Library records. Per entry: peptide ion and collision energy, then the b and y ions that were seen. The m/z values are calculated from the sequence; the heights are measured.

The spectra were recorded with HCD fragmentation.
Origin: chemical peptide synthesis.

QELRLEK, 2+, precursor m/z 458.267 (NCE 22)
147.113	100	y1
258.108	40	b2
276.155	13	y2
329.716	11	y5^2
371.193	5	b3
385.214	68	b6^2
389.239	16	y3
394.237	4	y6^2
527.294	8	b4
545.341	14	y4
640.378	8	b5
658.425	78	y5
769.420	68	b6

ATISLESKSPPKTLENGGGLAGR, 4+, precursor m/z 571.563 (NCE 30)
173.092	11	b2
208.634	4	y4^2
232.140	11	y2
265.656	4	y6^2
286.176	6	b3
303.178	46	y3
351.188	3	y8^2
373.208	4	b4
416.262	13	y4
456.253	9	y14^3
472.251	3	y10^2
473.283	27	y5
522.775	3	y11^2
530.305	30	y6
556.972	4	y17^3
587.326	49	y7
599.987	6	y18^3
604.323	7	b18^3
635.349	24	y13^2
637.681	15	y19^3
661.025	10	b20^3
666.692	40	y20^3
683.875	84	y14^2
701.369	100	y8
702.367	19	b7
703.711	6	b22^3
727.392	65	y15^2
791.439	14	y16^2
791.938	9	b15^2
830.411	31	y9
834.955	37	y17^2
899.476	22	y18^2
917.494	5	b9
943.496	12	y10
956.018	6	y19^2
999.534	10	y20^2
1044.543	14	y11
1269.691	3	y13

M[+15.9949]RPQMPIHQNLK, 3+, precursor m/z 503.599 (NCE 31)
147.113	36	y1
260.197	10	y2
265.131	22	b4^2
304.144	6	b2
320.182	36	y5^2
330.651	13	b5^2
374.240	12	y3
379.178	10	b6^2
401.197	2	b3
425.251	33	y7^2
490.771	3	y8^2
502.298	23	y4
529.255	100	b4
568.279	27	b9^2
625.300	49	b10^2
639.357	96	y5
660.296	78	b5
681.842	10	b11^2
752.441	20	y6
849.494	62	y7
870.432	30	b7
1007.491	3	b8

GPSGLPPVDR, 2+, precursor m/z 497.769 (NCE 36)
155.081	12	b2
175.119	27	y1
242.114	10	b3
290.146	1	y2
292.164	13	y5^2
299.135	8	b4
389.214	1	y3
412.219	4	b5
486.267	14	y4
583.320	100	y5
696.404	5	y6
753.425	12	y7
840.457	21	y8